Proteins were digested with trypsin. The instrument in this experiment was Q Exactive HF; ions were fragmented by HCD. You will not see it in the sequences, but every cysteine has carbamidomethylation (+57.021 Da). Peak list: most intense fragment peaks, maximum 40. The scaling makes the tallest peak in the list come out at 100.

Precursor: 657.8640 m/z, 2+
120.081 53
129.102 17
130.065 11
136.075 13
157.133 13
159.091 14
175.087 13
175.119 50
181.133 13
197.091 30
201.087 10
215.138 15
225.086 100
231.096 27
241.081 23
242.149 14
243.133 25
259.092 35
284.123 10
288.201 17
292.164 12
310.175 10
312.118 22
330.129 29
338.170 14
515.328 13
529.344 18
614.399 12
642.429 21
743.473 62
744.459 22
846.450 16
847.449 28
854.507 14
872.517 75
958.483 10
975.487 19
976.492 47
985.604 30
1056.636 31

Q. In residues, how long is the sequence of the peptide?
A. The peptide has 11 residues.

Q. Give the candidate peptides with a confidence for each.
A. EEALETLQILR (prob. 99%)

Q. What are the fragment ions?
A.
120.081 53 ?
129.102 17 ?
130.065 11 ?
136.075 13 ?
157.133 13 ?
159.091 14 ?
175.087 13 ?
175.119 50 y1
181.133 13 ?
197.091 30 ?
201.087 10 internal-EA
215.138 15 internal-TL
225.086 100 ?
231.096 27 a2
241.081 23 b2-18
242.149 14 internal-LQ
243.133 25 internal-LE
259.092 35 b2
284.123 10 ?
288.201 17 y2
292.164 12 ?
310.175 10 ?
312.118 22 b3-18
330.129 29 b3
338.170 14 ?
515.328 13 ?
529.344 18 y4
614.399 12 ?
642.429 21 y5
743.473 62 y6
744.459 22 ?
846.450 16 ?
847.449 28 ?
854.507 14 y7-18
872.517 75 y7
958.483 10 ?
975.487 19 ?
976.492 47 ?
985.604 30 y8
1056.636 31 y9

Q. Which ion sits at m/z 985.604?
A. The peak at m/z 985.604 is y8: the last 8 residues (LETLQILR), charge 1+.

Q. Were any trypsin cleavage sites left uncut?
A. None present.

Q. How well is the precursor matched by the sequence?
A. Calculation gives m/z 657.8668, hence an error of -4.3 ppm.